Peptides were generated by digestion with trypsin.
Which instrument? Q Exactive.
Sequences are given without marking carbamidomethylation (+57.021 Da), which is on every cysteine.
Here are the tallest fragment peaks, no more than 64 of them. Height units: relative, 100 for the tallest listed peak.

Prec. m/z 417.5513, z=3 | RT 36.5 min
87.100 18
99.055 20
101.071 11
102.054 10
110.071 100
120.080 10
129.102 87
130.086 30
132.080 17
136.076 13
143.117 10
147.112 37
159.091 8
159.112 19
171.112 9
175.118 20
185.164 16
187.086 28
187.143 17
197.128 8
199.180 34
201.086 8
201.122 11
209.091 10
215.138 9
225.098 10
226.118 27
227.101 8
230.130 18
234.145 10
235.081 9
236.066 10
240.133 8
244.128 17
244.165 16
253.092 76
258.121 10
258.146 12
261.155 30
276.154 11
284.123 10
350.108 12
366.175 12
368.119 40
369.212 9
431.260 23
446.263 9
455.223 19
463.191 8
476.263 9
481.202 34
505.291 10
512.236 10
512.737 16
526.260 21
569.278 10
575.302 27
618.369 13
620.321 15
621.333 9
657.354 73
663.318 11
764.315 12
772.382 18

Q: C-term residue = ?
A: Lysine [K].

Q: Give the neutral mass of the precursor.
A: Applying (m/z − 1.00728) × 3 yields 1249.632 Da.

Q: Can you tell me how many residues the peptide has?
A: 11 amino acid residues.

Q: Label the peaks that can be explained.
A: 147.112 is y1 +K; 261.155 is y2 +N; 431.260 is y4 +GL; 657.354 is y6 +PE; 772.382 is y7 +D; 455.223 is y8^2 +H; 512.737 is y9^2 +D; 569.278 is y10^2 +I; 240.133 is b4^2; 129.102 is y1-H2O; 130.086 is y1-NH3; 244.128 is y2-NH3; 199.180 is a2; 284.123 is int PEG; 366.175 is int IDH; 368.119 is int DHD; 481.202 is int IDHD; 102.054 is immonium E; 110.071 is immonium H

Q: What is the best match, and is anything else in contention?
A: IIDHDPEGLNK
Est. probability: 0.99